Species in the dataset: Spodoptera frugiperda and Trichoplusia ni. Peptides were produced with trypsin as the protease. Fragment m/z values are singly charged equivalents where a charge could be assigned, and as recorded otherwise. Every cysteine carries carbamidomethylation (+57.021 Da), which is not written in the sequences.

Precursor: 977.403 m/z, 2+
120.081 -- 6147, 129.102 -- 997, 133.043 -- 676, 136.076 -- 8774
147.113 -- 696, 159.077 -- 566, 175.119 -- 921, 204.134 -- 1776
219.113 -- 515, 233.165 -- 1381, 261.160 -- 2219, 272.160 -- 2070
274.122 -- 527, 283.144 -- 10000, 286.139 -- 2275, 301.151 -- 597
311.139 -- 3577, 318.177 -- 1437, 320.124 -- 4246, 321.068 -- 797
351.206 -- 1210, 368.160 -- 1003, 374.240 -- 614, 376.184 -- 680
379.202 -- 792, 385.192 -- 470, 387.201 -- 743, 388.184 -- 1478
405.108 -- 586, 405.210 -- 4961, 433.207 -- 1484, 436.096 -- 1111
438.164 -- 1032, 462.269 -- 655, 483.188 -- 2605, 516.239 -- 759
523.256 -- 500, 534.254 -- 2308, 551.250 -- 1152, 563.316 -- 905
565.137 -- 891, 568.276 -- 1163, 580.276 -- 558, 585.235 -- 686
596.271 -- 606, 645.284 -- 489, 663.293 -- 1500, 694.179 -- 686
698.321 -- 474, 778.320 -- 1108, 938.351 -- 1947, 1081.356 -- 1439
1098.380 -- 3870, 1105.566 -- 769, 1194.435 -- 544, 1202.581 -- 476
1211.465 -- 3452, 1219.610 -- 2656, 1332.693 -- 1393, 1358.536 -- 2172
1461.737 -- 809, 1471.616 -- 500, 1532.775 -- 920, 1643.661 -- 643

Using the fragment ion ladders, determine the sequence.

The precursor is at m/z 977.403, its charge is 2+, and its neutral mass is 1952.791 Da.

y series, C-terminal residue first, counted from water plus a proton (19.018):
y1 147.113: +128.095 = K
y2 204.134: +57.021 = G
y3 318.177: +114.043 = N
y4 405.210: +87.033 = S
y5 534.254: +129.044 = E
y6 663.293: +129.039 = E
y7 778.320: +115.027 = D
y8 938.351: +160.031 = C(+57.02)
y9 1098.380: +160.029 = C(+57.02)
y10 1211.465: +113.085 = L/I
y11 1358.536: +147.071 = F
y12 1471.616: +113.080 = L/I
y14 1643.661: +172.045 = possibly D + G
Remainder from the last y ion to MH+: 310.14 = possibly F + Y

b fragments, read from the N-terminus, starting with one proton (1.007):
b2 311.139: +310.132 = possibly F + Y
b3 368.160: +57.021 = G
b4 483.188: +115.028 = D
b5 596.271: +113.083 = L/I

Reading, N- to C-terminus: [310.132]GDLFLCCDEESNGK (unresolved stretches are given as masses). Mass does not tell L from I, so L stands for either.

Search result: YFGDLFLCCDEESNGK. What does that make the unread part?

YF weighs 310.132, for the gap of 310.132.
Calculated mass 1952.792 Da; observed 1952.791 Da.

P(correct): 0.99
Matched peaks:
* 147.113 = y1
* 204.134 = y2
* 318.177 = y3
* 405.210 = y4
* 534.254 = y5
* 663.293 = y6
* 778.320 = y7
* 938.351 = y8
* 1098.380 = y9
* 1211.465 = y10
* 1358.536 = y11
* 1471.616 = y12
* 1643.661 = y14
* 311.139 = b2
* 368.160 = b3
* 483.188 = b4
* 596.271 = b5
* 129.102 = y1-H2O
* 301.151 = y3-NH3
* 387.201 = y4-H2O
* 388.184 = y4-NH3
* 516.239 = y5-H2O
* 645.284 = y6-H2O
* 1081.356 = y9-NH3
* 1194.435 = y10-NH3
* 283.144 = a2
* 568.276 = a5
* 233.165 = int. LF-CO
* 261.160 = int. LF
* 274.122 = int. LC
* 286.139 = int. GDL
* 320.124 = int. FGD
* 321.068 = int. CC
* 374.240 = int. LFL
* 376.184 = int. DLF
* 405.108 = int. CDE
* 433.207 = int. FGDL
* 436.096 = int. CCD
* 565.137 = int. CCDE
* 120.081 = immonium F
* 133.043 = immonium C(cam)
* 136.076 = immonium Y